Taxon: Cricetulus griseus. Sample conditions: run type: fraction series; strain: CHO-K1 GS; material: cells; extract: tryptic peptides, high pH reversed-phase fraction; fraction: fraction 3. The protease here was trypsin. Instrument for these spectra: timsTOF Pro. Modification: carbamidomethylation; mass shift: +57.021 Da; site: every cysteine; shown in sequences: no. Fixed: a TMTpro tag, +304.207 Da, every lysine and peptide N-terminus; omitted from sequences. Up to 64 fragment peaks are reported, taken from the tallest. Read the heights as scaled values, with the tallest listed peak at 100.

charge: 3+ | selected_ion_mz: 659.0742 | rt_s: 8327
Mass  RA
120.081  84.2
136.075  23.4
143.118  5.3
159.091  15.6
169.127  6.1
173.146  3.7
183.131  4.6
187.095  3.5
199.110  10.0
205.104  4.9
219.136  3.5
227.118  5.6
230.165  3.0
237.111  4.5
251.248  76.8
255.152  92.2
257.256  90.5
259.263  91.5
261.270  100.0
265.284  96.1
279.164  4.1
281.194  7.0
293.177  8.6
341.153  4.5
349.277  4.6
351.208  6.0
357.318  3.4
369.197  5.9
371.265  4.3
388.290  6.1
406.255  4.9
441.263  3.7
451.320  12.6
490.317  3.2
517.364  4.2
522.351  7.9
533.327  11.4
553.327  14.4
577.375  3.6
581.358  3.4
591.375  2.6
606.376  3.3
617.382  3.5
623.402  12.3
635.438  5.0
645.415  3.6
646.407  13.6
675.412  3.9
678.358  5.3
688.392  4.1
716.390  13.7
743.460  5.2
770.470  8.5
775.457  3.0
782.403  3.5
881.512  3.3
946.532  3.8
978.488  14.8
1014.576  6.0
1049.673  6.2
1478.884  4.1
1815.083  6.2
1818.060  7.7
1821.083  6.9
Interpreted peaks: 646.41 (b3), 451.32 (y1), 1014.58 (b7), 743.46 (b4), 635.44 (y3), 517.36 (b2)
Rank 1: IVEPVDGLNVALK 90%
Chemical formula: C78[13C]14H157N17[15N]4O25; Mass error: -0.1 ppm; Order taken from the database: I1-V2, V5-G7, L8-V10, A11-L12